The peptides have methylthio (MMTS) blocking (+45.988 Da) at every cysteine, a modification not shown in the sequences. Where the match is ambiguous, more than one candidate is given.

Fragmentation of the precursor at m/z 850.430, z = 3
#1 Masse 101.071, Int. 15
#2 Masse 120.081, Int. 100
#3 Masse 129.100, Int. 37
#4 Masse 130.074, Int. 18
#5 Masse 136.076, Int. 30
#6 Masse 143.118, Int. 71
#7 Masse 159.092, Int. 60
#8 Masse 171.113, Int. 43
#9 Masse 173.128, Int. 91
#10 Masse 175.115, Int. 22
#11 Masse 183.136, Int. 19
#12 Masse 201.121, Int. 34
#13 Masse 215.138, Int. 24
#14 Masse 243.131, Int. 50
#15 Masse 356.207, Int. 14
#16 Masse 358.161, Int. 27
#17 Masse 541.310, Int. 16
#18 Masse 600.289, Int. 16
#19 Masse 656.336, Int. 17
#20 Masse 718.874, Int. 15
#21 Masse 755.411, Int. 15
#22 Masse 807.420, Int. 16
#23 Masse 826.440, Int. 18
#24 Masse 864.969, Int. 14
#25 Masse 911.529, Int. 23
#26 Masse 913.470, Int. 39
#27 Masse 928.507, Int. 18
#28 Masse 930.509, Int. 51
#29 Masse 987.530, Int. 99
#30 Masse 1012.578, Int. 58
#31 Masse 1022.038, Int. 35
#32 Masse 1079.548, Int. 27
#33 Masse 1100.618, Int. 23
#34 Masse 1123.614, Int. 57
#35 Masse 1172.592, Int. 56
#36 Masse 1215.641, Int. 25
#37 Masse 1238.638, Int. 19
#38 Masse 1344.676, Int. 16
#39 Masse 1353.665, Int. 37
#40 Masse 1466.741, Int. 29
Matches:
* AVFSSSDIYLLDDPLSAVDSHVAK [0.90]
Theoretical neutral mass: 2548.2697 Da; Cleavages seen: 10 of 23; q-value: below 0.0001; From protein: ATP binding cassette subfamily C member 3 (ABCC3, F1NM51); Protein positions: 768-791; Species: Gallus gallus; Neutral mass: 2548.268 Da
Peak identities: F immonium at 120.081, a2 at 143.118, y11 at 1123.614, b2 at 171.113, y9 at 913.470, y13 at 1353.665, y2-NH3 at 201.121, Y immonium at 136.076, y14 at 1466.741, y12 at 1238.638, y8 at 826.440, y6 at 656.336, y5 at 541.310, y7 at 755.411

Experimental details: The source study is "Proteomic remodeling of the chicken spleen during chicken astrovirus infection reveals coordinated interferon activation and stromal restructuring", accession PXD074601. Sample from Gallus gallus. Proteins were subjected to digestion with trypsin. The data come from Q Exactive.